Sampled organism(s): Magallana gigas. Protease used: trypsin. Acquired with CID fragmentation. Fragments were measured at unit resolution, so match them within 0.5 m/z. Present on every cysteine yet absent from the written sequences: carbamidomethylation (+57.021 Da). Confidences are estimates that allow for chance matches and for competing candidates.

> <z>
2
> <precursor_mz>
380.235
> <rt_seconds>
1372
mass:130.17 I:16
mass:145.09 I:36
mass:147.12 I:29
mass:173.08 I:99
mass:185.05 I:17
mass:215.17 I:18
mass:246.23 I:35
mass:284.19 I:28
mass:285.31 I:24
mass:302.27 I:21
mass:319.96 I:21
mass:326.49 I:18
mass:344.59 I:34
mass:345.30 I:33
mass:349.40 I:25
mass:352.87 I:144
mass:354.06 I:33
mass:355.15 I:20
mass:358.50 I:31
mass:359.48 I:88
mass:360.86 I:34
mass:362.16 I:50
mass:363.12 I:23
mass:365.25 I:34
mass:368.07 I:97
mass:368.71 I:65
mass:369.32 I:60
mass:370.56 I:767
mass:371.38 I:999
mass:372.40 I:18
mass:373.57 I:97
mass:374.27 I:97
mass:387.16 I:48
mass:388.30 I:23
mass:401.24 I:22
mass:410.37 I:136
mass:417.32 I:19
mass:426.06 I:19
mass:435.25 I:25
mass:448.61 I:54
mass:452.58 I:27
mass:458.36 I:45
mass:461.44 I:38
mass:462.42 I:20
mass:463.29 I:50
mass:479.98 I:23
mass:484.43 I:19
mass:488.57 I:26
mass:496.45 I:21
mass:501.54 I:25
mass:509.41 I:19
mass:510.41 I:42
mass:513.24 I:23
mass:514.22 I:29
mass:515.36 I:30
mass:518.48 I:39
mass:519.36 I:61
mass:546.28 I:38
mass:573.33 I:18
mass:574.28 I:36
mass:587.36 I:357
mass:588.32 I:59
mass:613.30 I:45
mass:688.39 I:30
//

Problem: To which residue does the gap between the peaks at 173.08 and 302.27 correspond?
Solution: The observed gap, 129.19, agrees with the residue mass of glutamate (E), 129.04.

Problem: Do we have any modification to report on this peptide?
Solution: Nope.

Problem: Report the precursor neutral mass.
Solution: It comes to 758.455 Da, via (m/z − 1.00728) × 2.

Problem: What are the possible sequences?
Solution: ATEVLVK
Conf.: high

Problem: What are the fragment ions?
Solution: 145.09 = a_2, 147.12 = y_1, 173.08 = b_2, 246.23 = y_2, 284.19 = b_3-H2O, 302.27 = b_3, 371.38 = p-H2O++, 401.24 = b_4, 458.36 = y_4, 514.22 = b_5, 587.36 = y_5, 588.32 = y_5 isotope, 613.30 = b_6, 688.39 = y_6

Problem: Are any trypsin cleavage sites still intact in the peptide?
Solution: None were missed.